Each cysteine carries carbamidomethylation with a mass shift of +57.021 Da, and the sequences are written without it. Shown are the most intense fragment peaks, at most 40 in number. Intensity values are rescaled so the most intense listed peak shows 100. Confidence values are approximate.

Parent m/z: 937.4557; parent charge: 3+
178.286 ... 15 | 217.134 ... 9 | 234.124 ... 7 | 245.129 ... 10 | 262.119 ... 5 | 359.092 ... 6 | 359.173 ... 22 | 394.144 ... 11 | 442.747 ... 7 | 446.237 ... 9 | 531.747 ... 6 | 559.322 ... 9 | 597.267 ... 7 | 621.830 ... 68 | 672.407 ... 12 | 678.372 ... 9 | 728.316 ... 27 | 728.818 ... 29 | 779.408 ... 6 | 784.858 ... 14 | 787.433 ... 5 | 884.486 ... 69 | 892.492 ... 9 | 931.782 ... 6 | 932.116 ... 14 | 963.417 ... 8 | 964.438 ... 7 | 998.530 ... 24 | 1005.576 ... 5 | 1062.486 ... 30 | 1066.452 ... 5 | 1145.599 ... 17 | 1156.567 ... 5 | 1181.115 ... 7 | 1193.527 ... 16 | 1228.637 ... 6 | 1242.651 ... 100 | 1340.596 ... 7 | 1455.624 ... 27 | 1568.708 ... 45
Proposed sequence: NFQFASHMVMFDLPFNPDLLE[+14.0157]QR, probability 0.85
Molecular formula: C129H188N32O35S2
Theoretical neutral mass: 2809.3356 Da
Error: +3.4 ppm
Bond coverage: 14 of 22
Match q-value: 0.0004
Protein match: RNA polymerase-associated protein RapA (rapA, P60241)
Observed mass: 2809.345 Da
Peaks accounted for:
| m/z | ion |
|---|---|
| 217.13 | internal-PF-CO |
| 234.12 | a2 |
| 245.13 | internal-PF |
| 262.12 | b2 |
| 359.17 | internal-PFN |
| 394.14 | internal-MFD |
| 442.75 | y7 2+ |
| 446.24 | y3 |
| 531.75 | b9 2+ |
| 559.32 | y4 |
| 597.27 | b10 2+ |
| 621.83 | y10 2+ |
| 672.41 | y5 |
| 678.37 | y11 2+ |
| 728.32 | b12 2+ |
| 728.82 | b12 2+ iso1 |
| 784.86 | b13 2+ |
| 787.43 | y6 |
| 884.49 | y7 |
| 931.78 | precursor-NH3 3+ |
| 932.12 | precursor-NH3 3+ iso1 |
| 963.42 | b8 |
| 998.53 | y8 |
| 1062.49 | b9 |
| 1145.60 | y9 |
| 1193.53 | b10 |
| 1242.65 | y10 |
| 1340.60 | b11 |
| 1455.62 | b12 |
| 1568.71 | b13 |

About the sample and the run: In terms of species, the sample is from Escherichia coli. Recorded for this sample: fraction: peptide SEC fraction 7. Digestion enzyme: trypsin. The spectra come from Orbitrap Fusion Lumos, and fragmentation was by HCD.